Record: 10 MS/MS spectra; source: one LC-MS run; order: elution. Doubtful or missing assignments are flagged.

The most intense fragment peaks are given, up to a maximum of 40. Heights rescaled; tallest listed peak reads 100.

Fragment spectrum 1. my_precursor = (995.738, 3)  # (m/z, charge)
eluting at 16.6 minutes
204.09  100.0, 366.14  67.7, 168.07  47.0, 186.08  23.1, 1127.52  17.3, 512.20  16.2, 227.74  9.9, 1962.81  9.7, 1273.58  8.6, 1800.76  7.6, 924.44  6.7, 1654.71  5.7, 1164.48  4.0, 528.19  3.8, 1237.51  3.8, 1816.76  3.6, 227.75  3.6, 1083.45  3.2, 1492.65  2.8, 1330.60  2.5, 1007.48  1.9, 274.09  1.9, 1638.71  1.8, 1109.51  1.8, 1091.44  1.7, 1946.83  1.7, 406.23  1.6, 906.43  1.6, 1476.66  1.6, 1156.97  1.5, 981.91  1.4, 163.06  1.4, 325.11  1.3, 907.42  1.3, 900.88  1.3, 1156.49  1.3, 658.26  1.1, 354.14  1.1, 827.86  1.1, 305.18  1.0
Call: EQNFTSAK with an N-glycan of about 2061 Da, composition not settled, 0.90
Interpreted peaks:
  305.18 y3
  406.23 y4
  354.14 b3-H2O
  168.07 HexNAc-2H2O
  186.08 HexNAc-H2O
  204.09 HexNAc
  366.14 HexHexNAc
  512.20 HexHexNAcFuc
  528.19 Hex2HexNAc
  827.86 Y4(2+)
  924.44 Y0
  1127.52 Y1
  1273.58 Y1+Fuc
  1330.60 Y2
  1476.66 Y2+Fuc
  1492.65 Y3
  1654.71 Y4
  1816.76 Y5

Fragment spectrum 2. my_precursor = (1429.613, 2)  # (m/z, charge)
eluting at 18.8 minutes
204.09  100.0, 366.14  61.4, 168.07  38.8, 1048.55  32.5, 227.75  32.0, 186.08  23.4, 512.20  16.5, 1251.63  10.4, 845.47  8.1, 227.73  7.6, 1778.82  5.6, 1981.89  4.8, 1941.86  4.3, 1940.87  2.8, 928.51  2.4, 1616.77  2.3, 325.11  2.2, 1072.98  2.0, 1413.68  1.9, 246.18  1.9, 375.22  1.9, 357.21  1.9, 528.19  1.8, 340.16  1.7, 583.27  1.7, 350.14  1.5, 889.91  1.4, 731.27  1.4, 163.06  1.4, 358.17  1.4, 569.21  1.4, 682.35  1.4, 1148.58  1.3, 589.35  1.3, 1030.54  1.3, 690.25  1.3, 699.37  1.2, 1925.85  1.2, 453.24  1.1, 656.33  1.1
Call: AN(+2012.75)ATIEVK, 0.90
Modifications: an N-glycan of composition HexNAc6Hex4Fuc1 on N2
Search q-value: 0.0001
Interpreted peaks:
  246.18 y2
  375.22 y3
  589.35 y5
  358.17 b4
  699.37 b7
  357.21 y3-H2O
  340.16 b4-H2O
  453.24 b5-H2O
  583.27 b6-NH3
  682.35 b7-NH3
  168.07 HexNAc-2H2O
  186.08 HexNAc-H2O
  204.09 HexNAc
  366.14 HexHexNAc
  512.20 HexHexNAcFuc
  528.19 Hex2HexNAc
  845.47 Y0
  1048.55 Y1
  1251.63 Y2
  1413.68 Y3

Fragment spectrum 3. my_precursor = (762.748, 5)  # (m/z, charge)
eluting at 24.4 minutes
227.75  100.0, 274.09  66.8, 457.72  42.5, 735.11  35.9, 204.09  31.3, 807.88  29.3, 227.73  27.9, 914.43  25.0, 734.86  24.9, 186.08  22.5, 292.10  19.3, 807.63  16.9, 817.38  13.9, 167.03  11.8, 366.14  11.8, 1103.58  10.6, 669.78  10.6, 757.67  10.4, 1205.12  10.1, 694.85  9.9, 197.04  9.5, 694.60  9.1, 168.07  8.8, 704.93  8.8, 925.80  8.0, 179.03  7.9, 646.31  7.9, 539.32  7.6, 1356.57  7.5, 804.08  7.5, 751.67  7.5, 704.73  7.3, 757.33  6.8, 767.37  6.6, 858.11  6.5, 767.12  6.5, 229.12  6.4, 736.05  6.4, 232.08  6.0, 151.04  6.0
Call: no reliable match

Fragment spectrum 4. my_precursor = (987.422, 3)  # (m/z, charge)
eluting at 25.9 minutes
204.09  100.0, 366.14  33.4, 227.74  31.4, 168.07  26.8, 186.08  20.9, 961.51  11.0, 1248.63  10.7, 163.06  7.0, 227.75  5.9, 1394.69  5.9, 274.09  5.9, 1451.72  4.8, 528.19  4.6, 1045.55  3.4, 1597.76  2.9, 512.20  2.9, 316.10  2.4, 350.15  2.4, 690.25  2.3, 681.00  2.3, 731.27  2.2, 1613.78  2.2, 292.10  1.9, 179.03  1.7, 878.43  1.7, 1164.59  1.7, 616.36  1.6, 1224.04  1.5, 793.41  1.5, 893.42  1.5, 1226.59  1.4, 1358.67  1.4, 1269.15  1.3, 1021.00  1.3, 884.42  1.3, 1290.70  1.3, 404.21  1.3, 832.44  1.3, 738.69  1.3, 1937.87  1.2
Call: NVTDLVEGAK, glycosylated (about 1915 Da of glycan, composition uncertain), 0.90
Interpreted peaks:
  404.21 y4
  616.36 y6
  832.44 y8
  168.07 HexNAc-2H2O
  186.08 HexNAc-H2O
  204.09 HexNAc
  366.14 HexHexNAc
  512.20 HexHexNAcFuc
  528.19 Hex2HexNAc
  1045.55 Y0
  1248.63 Y1
  1394.69 Y1+Fuc
  1451.72 Y2
  1597.76 Y2+Fuc
  1613.78 Y3
  1937.87 Y5

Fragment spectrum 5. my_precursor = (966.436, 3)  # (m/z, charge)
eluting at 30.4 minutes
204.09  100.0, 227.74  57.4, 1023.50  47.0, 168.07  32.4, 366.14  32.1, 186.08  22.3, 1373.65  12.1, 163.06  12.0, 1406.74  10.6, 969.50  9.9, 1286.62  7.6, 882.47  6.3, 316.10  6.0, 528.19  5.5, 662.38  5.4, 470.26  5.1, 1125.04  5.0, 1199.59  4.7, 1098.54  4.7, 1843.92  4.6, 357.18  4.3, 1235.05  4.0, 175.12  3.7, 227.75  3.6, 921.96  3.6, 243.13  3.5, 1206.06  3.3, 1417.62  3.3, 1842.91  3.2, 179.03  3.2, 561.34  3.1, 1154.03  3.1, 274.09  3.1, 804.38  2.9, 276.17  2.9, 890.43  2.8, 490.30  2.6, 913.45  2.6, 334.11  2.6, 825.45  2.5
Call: LENLSSTESGYTATLTR plus an N-glycan near 1054 Da; its composition is open, 0.90
Interpreted peaks:
  175.12 y1
  276.17 y2
  490.30 y4
  561.34 y5
  662.38 y6
  825.45 y7
  882.47 y8
  969.50 y9
  1098.54 y10
  1199.59 y11
  1286.62 y12
  1373.65 y13
  243.13 b2
  357.18 b3
  470.26 b4
  168.07 HexNAc-2H2O
  186.08 HexNAc-H2O
  204.09 HexNAc
  366.14 HexHexNAc
  528.19 Hex2HexNAc
  804.38 Y3(3+)
  921.96 Y0(2+)
  1023.50 Y1(2+)
  1125.04 Y2(2+)
  1206.06 Y3(2+)
  1842.91 Y0
  1843.92 Y0 13C

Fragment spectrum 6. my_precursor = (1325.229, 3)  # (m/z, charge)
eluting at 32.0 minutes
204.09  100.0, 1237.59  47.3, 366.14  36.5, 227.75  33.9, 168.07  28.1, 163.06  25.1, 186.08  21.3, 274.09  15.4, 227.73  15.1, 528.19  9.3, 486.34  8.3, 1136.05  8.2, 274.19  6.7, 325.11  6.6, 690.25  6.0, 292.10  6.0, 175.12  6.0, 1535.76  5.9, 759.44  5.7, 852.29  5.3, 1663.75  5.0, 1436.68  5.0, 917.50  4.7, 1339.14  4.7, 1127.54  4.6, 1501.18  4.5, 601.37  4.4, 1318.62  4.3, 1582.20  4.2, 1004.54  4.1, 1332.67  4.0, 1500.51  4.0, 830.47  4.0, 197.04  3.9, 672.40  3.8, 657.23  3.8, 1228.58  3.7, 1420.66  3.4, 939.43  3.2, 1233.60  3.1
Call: YTC(+57.02)TAQTIVDNSSASADLVVR, glycosylated (about 1703 Da of glycan, composition uncertain), 0.90
Interpreted peaks:
  175.12 y1
  274.19 y2
  486.34 y4
  601.37 y5
  672.40 y6
  759.44 y7
  830.47 y8
  917.50 y9
  1004.54 y10
  1233.60 y12
  1332.67 y13
  939.43 b8
  168.07 HexNAc-2H2O
  186.08 HexNAc-H2O
  204.09 HexNAc
  366.14 HexHexNAc
  528.19 Hex2HexNAc
  1136.05 Y0(2+)
  1237.59 Y1(2+)
  1339.14 Y2(2+)
  1501.18 Y4(2+)
  1582.20 Y5(2+)

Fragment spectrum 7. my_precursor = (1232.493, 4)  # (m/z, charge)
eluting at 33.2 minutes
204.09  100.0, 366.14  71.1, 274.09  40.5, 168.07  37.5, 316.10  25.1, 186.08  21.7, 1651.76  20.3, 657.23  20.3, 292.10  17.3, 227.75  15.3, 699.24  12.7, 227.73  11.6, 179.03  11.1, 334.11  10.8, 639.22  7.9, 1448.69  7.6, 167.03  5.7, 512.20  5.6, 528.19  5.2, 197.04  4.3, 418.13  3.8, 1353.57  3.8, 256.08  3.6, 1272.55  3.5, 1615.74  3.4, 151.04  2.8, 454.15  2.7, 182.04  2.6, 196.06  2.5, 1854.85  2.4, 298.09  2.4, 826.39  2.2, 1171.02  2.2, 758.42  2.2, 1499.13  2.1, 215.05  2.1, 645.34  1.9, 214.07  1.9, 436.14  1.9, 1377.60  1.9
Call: unidentified

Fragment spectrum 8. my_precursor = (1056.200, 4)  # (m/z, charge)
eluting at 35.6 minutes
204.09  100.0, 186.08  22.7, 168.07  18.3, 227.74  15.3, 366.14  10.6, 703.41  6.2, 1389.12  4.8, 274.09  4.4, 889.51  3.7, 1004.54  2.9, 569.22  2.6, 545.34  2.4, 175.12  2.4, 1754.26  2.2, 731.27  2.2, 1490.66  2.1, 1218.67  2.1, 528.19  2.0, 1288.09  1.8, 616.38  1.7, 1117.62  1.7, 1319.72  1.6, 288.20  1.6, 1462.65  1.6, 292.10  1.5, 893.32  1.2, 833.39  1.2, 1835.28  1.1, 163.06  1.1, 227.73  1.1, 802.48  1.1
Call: DEDGGTYTC(+57.02)AANTTLDSVSASAVLR with an N-glycan of about 1648 Da, composition not settled, 0.90
Interpreted peaks:
  175.12 y1
  288.20 y2
  545.34 y5
  616.38 y6
  703.41 y7
  802.48 y8
  889.51 y9
  1004.54 y10
  1117.62 y11
  1218.67 y12
  1319.72 y13
  168.07 HexNAc-2H2O
  186.08 HexNAc-H2O
  204.09 HexNAc
  366.14 HexHexNAc
  528.19 Hex2HexNAc
  1389.12 Y1(2+)
  1490.66 Y2(2+)

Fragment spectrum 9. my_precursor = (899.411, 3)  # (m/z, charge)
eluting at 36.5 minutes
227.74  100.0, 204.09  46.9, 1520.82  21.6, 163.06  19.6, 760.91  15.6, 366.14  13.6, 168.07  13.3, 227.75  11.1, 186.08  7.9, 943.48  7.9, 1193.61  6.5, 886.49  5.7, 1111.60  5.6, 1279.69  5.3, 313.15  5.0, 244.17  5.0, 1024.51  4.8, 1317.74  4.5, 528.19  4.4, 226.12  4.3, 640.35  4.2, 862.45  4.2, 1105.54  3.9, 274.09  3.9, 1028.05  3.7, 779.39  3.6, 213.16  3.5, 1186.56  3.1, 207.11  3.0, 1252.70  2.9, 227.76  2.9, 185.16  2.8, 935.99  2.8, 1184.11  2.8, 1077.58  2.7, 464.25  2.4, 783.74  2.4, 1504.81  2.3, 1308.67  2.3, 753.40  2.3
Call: LVVNISDLGYPK, glycosylated (about 1378 Da of glycan, composition uncertain), 0.90
Interpreted peaks:
  244.17 y2
  464.25 y4
  779.39 y7
  213.16 b2
  185.16 a2
  168.07 HexNAc-2H2O
  186.08 HexNAc-H2O
  204.09 HexNAc
  366.14 HexHexNAc
  528.19 Hex2HexNAc
  760.91 Y1(2+)
  862.45 Y2(2+)
  943.48 Y3(2+)
  1024.51 Y4(2+)
  1105.54 Y5(2+)
  1317.74 Y0
  1520.82 Y1

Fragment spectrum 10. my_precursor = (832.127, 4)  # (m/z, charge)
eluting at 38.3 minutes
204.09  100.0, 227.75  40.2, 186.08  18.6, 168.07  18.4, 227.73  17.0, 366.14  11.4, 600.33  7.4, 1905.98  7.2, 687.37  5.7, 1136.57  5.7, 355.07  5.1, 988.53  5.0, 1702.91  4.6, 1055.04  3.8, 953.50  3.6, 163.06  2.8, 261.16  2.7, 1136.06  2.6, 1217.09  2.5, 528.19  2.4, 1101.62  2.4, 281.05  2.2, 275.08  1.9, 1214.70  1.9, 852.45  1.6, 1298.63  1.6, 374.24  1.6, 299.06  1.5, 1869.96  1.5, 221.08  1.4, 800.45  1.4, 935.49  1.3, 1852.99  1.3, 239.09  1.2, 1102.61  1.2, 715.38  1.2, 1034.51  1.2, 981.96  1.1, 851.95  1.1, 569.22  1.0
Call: N(+1622.58)C(+57.02)TLLLSTLSPELGGK, 0.90
Modifications: an N-glycan of composition HexNAc4Hex5 on N1 and carbamidomethylation on C2
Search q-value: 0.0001
Interpreted peaks:
  261.16 y3
  374.24 y4
  600.33 y6
  687.37 y7
  800.45 y8
  988.53 y10
  1101.62 y11
  1214.70 y12
  275.08 b2
  715.38 b6
  168.07 HexNAc-2H2O
  186.08 HexNAc-H2O
  204.09 HexNAc
  366.14 HexHexNAc
  528.19 Hex2HexNAc
  851.95 Y0(2+)
  953.50 Y1(2+)
  1055.04 Y2(2+)
  1136.06 Y3(2+)
  1217.09 Y4(2+)
  1702.91 Y0
  1905.98 Y1
  852.45 Y0(2+) 13C
  1136.57 Y3(2+) 13C

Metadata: Digestion of the proteins employed trypsin. Peptide fragmentation: HCD.